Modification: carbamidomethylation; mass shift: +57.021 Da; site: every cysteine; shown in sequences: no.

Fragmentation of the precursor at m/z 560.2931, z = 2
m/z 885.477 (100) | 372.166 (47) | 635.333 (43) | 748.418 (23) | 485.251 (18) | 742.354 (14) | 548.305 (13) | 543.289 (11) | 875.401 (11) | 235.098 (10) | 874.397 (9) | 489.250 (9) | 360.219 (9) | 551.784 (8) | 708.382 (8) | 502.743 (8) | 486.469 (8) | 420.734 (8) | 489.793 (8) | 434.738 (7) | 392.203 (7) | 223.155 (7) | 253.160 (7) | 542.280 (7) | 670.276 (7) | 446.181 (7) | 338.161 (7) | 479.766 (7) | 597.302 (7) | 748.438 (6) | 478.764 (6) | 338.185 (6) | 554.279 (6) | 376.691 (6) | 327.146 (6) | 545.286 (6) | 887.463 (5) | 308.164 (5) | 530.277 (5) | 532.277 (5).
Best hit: YAHLSSTNVK (confidence 0.99)
PTMs: none
Formula: C49H78N14O16
Monoisotopic mass: 1118.5720 Da
Error: -0.3 ppm
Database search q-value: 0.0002
Protein: Cell division protein DipM (dipM, A0A0H3C9Q9)
Protein positions: 550-559
Specificity: one end was not made by the enzyme
Assignments: {"885.477": "y(8)", "372.166": "b(3)", "635.333": "y(6)", "748.418": "y(7)", "485.251": "b(4)", "742.354": "b(7)-H2O", "548.305": "y(5)", "874.397": "b(8)", "360.219": "y(3)", "551.784": "precursor-NH3^2", "478.764": "y(9)^2", "554.279": "b(5)-H2O"}

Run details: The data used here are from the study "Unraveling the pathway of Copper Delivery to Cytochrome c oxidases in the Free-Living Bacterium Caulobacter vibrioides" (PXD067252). organism=Caulobacter vibrioides NA1000. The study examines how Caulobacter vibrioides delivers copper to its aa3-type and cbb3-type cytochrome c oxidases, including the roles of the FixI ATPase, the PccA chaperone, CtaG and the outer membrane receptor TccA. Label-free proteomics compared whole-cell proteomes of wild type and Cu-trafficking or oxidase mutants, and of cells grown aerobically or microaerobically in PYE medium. Experimental condition: strain: NA1000; material: whole cells. Protease for the digest: trypsin. The spectra were recorded on timsTOF Pro.